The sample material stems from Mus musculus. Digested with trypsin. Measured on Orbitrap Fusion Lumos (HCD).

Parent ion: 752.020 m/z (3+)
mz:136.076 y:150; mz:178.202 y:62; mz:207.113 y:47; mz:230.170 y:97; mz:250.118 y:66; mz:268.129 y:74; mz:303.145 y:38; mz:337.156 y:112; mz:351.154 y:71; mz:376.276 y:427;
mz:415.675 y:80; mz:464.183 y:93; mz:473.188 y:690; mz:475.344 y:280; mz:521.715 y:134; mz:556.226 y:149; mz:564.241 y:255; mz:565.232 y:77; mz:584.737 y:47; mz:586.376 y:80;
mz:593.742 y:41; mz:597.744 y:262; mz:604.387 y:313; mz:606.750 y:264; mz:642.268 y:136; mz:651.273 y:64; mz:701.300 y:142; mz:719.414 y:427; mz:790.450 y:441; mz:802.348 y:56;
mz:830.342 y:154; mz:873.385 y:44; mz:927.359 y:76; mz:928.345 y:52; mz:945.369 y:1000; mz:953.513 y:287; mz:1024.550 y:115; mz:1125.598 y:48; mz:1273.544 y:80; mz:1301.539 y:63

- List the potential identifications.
  YREDHEDPSTAYADEVK(+229.16)
Confidence: 0.99

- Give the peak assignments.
  immonium Y	136.076
cleaved tag	230.170
b2-NH3+	303.145
b5++	351.154
y1+	376.276
b6++	415.675
b7-H2O++	464.183
b7++	473.188
y2+	475.344
b8++	521.715
b9-H2O++	556.226
b4+	564.241
b9++	565.232
y3-H2O+	586.376
y3+	604.387
b10-H2O++	606.750
b11-H2O++	642.268
b11++	651.273
b5+	701.300
y4+	719.414
y5+	790.450
a6+	802.348
b6+	830.342
b7-H2O+	927.359
b7-NH3+	928.345
b7+	945.369
y6+	953.513
y7+	1024.550
y8+	1125.598
a11+	1273.544
b11+	1301.539

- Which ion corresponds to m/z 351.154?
  The ion b5++ accounts for m/z 351.154: the first 5 residues (YREDH), charge 2+.